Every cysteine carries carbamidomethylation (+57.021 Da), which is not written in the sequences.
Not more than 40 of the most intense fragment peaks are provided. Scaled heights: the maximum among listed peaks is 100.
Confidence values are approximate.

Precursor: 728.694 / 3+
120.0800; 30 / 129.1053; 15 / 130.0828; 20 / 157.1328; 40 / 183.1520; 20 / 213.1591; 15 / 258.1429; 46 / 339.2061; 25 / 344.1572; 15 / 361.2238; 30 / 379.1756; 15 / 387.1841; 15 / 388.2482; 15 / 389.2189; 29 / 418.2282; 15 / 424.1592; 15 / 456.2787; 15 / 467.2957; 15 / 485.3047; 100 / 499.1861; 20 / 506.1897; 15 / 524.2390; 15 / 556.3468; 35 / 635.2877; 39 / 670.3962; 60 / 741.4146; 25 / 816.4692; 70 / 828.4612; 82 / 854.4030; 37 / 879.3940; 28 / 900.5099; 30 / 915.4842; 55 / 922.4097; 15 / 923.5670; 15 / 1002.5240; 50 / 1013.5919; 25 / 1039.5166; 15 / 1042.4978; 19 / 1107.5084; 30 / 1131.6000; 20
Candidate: AIGFIDDM[Oxidation]INYSSANAPLQK
Match confidence: probable
Molecular formula: C96H150N24O32S
Observed mass: 2183.060 Da
Peak assignments: 388.2482 -> y3, 485.3047 -> y4, 556.3468 -> y5, 670.3962 -> y6, 741.4146 -> y7, 828.4612 -> y8, 915.4842 -> y9, 389.2189 -> b4, 879.3940 -> b8, 258.1429 -> y2-NH3, 467.2957 -> y4-H2O, 157.1328 -> a2, 361.2238 -> a4, 339.2061 -> int. PLQ, 344.1572 -> int. SANA, 120.0800 -> imm. F

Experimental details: Experimental condition: organism: Physcomitrella patens. The digest was prepared with trypsin. Instrument | TripleTOF 5600.